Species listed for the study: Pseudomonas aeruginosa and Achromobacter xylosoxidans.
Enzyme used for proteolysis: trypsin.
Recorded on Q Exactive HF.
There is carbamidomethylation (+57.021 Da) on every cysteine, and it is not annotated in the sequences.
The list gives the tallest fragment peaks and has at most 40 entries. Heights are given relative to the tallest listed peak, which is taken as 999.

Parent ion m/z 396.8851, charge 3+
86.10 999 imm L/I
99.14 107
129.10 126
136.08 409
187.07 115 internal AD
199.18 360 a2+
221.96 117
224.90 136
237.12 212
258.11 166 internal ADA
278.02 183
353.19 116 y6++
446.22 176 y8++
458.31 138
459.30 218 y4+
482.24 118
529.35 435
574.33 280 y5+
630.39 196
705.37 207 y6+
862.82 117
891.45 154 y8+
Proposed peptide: IIADAMDKVGR
Probability: 90%
Modifications: none
Formula: C50H89N15O16S
Matched intensity: 55%
Bonds covered: 4 of 10
Neutral mass: 1187.633 Da
Residues the ladder does not order: I1-A3, D4-A5, K8-R11